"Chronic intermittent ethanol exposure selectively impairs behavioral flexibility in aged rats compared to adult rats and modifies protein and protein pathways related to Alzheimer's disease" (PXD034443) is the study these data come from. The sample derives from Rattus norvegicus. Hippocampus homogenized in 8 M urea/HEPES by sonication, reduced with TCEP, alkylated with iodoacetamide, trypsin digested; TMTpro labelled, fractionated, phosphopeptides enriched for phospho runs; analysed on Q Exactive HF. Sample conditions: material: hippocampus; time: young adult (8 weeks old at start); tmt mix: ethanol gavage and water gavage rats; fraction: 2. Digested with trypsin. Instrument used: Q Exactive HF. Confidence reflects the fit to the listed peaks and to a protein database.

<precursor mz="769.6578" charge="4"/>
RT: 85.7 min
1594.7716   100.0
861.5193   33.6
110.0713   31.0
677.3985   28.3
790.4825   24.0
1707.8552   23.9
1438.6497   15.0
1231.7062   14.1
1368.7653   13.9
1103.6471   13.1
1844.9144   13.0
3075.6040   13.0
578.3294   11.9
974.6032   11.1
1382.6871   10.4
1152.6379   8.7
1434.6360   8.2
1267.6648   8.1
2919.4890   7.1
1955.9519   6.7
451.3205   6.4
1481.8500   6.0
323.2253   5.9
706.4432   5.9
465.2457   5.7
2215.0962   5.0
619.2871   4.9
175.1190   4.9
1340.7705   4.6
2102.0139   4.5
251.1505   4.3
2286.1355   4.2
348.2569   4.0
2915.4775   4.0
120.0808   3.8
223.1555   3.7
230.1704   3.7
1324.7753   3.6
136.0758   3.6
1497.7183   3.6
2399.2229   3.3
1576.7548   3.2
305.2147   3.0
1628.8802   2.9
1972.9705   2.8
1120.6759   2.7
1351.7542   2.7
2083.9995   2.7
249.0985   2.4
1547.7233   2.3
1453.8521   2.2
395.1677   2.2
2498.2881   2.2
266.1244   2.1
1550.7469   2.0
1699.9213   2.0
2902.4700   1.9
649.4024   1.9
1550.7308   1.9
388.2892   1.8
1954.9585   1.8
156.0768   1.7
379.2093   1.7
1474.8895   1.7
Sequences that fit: {"(tmtpro)-C(cam)IVLALEQHLPDDDK(tmtpro)TPMSER": "99%"}
Modified residues: a TMTpro tag on the N-terminus, carbamidomethylation on C1 and a TMTpro tag on K15 | Calculated mass: 3074.6026 Da | Intensity explained: 82% | Backbone bonds with an ion: 16 of 20 | Protein: Voltage-dependent P/Q-type calcium channel subunit alpha-1A (Cacna1a, P54282) | Residues: 114-134 | Protein's organism: Rattus norvegicus | Peptide ends: one end was not made by the enzyme
Fragment matches: 175.1190: y1 +R; 619.2871: y5; 1152.6379: y7 +K(tmtpro)T; 1267.6648: y8 +D; 1382.6871: y9 +D; 1497.7183: y10 +D; 1594.7716: y11 +P; 1707.8552: y12 +L; 1844.9144: y13 +H; 1972.9705: y14 +Q; 2102.0139: y15 +E; 2215.0962: y16 +L; 2286.1355: y17 +A; 2399.2229: y18 +L; 2498.2881: y19 +V; 465.2457: b1 +(tmtpro)-C(cam); 578.3294: b2 +I; 677.3985: b3 +V; 790.4825: b4 +L; 861.5193: b5 +A; 974.6032: b6 +L; 1103.6471: b7 +E; 1231.7062: b8 +Q; 1368.7653: b9 +H; 1481.8500: b10 +L; 1576.7548: y11-H2O; 1954.9585: y14-H2O; 1955.9519: y14-NH3; 2083.9995: y15-H2O; 649.4024: a3; 1340.7705: a9; 1453.8521: a10; 3075.6040: parent; 223.1555: internal HL-CO; 251.1505: internal HL; 266.1244: internal QH; 379.2093: internal QHL; 395.1677: internal EQH; 110.0713: H immonium; 305.2147: whole tag